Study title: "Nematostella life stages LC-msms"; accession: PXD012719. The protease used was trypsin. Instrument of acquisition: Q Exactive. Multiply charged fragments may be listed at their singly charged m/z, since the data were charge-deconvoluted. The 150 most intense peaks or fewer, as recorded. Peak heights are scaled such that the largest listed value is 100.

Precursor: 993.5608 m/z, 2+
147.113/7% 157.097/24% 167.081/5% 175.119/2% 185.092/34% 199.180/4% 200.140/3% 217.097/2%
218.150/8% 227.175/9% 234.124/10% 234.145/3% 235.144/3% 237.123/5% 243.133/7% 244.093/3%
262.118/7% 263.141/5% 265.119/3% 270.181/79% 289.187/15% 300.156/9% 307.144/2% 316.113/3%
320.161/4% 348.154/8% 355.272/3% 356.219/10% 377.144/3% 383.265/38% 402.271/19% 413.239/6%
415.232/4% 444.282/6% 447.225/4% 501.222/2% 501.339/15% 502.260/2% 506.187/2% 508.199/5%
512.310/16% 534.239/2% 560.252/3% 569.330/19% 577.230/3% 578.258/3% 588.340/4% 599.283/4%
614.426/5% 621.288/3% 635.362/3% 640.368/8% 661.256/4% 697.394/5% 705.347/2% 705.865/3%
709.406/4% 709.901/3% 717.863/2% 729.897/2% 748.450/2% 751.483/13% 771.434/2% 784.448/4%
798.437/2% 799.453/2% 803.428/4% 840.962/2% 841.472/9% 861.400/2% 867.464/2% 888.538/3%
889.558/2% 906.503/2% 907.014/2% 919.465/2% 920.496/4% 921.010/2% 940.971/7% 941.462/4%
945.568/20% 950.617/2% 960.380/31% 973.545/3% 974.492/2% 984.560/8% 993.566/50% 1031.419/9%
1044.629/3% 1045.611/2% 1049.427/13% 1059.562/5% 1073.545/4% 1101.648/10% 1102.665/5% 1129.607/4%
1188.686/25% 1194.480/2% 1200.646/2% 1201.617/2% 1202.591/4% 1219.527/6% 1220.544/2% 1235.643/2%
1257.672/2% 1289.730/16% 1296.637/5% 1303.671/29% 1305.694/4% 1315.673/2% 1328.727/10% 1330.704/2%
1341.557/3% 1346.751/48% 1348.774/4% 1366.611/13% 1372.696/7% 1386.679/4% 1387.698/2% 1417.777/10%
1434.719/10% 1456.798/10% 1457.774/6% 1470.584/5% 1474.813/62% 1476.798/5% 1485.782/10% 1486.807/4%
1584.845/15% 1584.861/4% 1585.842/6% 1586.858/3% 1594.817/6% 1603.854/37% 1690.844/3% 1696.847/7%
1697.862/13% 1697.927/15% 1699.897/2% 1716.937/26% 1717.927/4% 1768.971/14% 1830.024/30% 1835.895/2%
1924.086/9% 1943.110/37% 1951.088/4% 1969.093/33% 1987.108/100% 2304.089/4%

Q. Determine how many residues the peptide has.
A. Number of residues: 20.

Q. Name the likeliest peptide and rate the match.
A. {"[+43.0058]-ILLEGAGTSGVGHHIVLAAK": 0.90}

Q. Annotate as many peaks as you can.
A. 147.113 -> y1, 218.150 -> y2, 289.187 -> y3, 402.271 -> y4, 501.339 -> y5, 614.426 -> y6, 751.483 -> y7, 888.538 -> y8, 945.568 -> y9, 1044.629 -> y10, 1101.648 -> y11, 1188.686 -> y12, 1289.730 -> y13, 1346.751 -> y14, 709.406 -> y15++, 1474.813 -> y16, 1603.854 -> y17, 1716.937 -> y18, 1830.024 -> y19, 157.097 -> b1, 270.181 -> b2, 383.265 -> b3, 512.310 -> b4, 569.330 -> b5, 640.368 -> b6, 697.394 -> b7, 798.437 -> b8, 1235.643 -> b13, 1372.696 -> b14, 1485.782 -> b15, 1584.845 -> b16, 1697.927 -> b17, 1768.971 -> b18, 200.140 -> y2-H2O, 1456.798 -> y16-H2O, 1457.774 -> y16-NH3, 1699.897 -> y18-NH3, 906.503 -> y19-H2O++, 867.464 -> b9-H2O, 355.272 -> a3, 984.560 -> prec-H2O++, 993.566 -> prec++, 199.180 -> internal-LL-CO, 227.175 -> internal-LL, 243.133 -> internal-LE, 300.156 -> internal-LEG, 356.219 -> internal-LLE, 413.239 -> internal-LLEG, 709.901 -> y15++ isotope, 1585.842 -> b16 isotope, 1586.858 -> b16 2nd isotope, 1717.927 -> y18 isotope

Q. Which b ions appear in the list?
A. b1, b2, b3, b4, b5, b6, b7, b8, b13, b14, b15, b16, b17 and b18.

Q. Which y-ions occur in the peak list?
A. y1, y2, y3, y4, y5, y6, y7, y8, y9, y10, y11, y12, y13, y14, y15, y16, y17, y18 and y19.